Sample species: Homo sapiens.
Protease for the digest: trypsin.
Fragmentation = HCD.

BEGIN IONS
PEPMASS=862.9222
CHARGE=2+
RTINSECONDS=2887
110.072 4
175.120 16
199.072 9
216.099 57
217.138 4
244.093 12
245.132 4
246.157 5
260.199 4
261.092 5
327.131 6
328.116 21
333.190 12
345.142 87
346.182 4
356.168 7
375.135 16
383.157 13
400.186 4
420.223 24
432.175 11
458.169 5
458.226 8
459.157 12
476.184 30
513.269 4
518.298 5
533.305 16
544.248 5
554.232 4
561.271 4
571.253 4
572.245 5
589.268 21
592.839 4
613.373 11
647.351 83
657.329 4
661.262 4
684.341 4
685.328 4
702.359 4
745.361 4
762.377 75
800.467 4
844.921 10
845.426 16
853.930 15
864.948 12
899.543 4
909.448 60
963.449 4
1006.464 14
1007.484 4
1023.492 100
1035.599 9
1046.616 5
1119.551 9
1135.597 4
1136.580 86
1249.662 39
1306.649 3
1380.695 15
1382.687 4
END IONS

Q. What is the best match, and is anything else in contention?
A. TNEMLLNFN[+0.9840]NLSSAR, 98%

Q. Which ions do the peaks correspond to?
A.
ion	m/z
y1	175.120
b2-NH3	199.072
b2	216.099
int ML-CO	217.138
int NE	244.093
int ML	245.132
y2	246.157
int EM	261.092
b3-H2O	327.131
b3-NH3	328.116
y3	333.190
b3	345.142
int NEM	375.135
y4	420.223
b4-H2O	458.169
b4-NH3	459.157
b4	476.184
y5	533.305
a5	561.271
b5-H2O	571.253
b5-NH3	572.245
b5	589.268
y6	647.351
b6-H2O	684.341
b6-NH3	685.328
b6	702.359
y7	762.377
y8	909.448
y9-NH3	1006.464
y9	1023.492
y10-NH3	1119.551
y10	1136.580
y11	1249.662
y12	1380.695